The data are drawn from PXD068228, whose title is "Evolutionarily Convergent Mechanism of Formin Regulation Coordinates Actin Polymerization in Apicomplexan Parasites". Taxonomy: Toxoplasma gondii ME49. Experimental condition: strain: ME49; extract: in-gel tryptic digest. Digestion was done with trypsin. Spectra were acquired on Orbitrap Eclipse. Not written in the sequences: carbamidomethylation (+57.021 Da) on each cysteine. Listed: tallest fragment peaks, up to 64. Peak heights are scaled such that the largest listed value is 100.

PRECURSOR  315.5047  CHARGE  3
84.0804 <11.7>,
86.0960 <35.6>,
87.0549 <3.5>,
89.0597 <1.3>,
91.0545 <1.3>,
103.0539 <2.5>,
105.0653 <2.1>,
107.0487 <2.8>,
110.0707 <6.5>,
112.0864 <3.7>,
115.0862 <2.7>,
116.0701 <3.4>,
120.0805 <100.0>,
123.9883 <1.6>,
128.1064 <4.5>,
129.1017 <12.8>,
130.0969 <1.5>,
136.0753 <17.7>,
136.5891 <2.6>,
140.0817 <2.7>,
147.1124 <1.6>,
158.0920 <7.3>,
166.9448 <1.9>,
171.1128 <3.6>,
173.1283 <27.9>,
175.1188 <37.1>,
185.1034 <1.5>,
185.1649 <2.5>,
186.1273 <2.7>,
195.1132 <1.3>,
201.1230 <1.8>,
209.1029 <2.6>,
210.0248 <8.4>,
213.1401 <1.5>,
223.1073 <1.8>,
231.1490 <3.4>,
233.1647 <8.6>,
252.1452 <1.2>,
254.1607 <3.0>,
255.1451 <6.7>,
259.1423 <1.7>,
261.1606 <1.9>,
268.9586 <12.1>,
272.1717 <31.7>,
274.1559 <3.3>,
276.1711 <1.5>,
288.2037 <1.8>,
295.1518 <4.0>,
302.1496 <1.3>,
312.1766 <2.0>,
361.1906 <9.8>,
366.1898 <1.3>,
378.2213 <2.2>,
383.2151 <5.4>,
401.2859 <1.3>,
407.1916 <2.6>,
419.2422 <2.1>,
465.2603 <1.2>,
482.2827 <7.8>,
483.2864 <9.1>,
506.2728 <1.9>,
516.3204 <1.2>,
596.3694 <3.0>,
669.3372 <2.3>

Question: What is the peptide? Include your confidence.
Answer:
* FKYSFPR - 0.99

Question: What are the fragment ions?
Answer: 175.1188 (y1), 272.1717 (y2), 136.5891 (y2²⁺), 419.2422 (y3), 506.2728 (y4), 669.3372 (y5), 276.1711 (b2), 158.0920 (y1-NH3), 254.1607 (y2-H2O), 255.1451 (y2-NH3), 259.1423 (b2-NH3), 84.0804 (immonium K-NH3), 112.0864 (immonium R-NH3), 120.0805 (immonium F), 136.0753 (immonium Y)

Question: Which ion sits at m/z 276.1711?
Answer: Peak at m/z 276.1711, assigned b2: the first 2 residues (FK), charge 1+.

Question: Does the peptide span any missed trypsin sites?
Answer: The number of missed sites is 1: after K2.